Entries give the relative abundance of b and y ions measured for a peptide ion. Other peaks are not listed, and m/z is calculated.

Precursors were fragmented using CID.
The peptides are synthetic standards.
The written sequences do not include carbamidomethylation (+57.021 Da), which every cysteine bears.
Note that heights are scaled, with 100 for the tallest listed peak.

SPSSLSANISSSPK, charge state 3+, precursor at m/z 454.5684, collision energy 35
1118.532 0.1 (b12)
1031.500 0.1 (b11)
944.468 0.1 (b10)
890.458 0.5 (y9)
857.436 4.0 (b9)
803.426 0.2 (y8)
744.352 28.8 (b8)
732.389 5.1 (y7)
630.309 8.6 (b7)
618.346 12.0 (y6)
589.307 11.3 (y12^2)
559.272 10.0 (b6)
505.262 93.7 (y5)
502.275 3.1 (y10^2)
445.733 100.0 (y9^2)
418.230 31.2 (y4)
402.217 9.4 (y8^2)
366.698 15.8 (y7^2)
359.156 3.4 (b4)
331.198 5.3 (y3)
309.676 11.3 (y6^2)
272.124 2.9 (b3)
253.134 4.9 (y5^2)
244.166 7.9 (y2)
209.618 1.3 (y4^2)
185.092 5.0 (b2)
166.102 0.3 (y3^2)
147.113 1.7 (y1)

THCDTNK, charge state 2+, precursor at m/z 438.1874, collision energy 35
774.320 3.6 (y6)
637.261 100.0 (y5)
615.219 3.0 (b5)
514.171 26.4 (b4)
477.230 5.6 (y4)
399.145 55.1 (b3)
387.664 45.9 (y6^2)
365.135 1.0 (b6^2)
362.203 19.1 (y3)
308.113 3.5 (b5^2)
261.156 2.8 (y2)
239.119 53.9 (y4^2)
239.114 53.9 (b2)
147.113 5.1 (y1)

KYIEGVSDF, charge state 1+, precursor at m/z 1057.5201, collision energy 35
929.425 8.2 (y8)
892.441 100.0 (b8)
777.414 21.8 (b7)
766.362 10.6 (y7)
690.382 67.9 (b6)
653.278 9.5 (y6)
591.314 3.8 (b5)
534.292 22.2 (b4)
524.235 2.0 (y5)
467.214 0.9 (y4)
405.250 6.0 (b3)
368.145 1.6 (y3)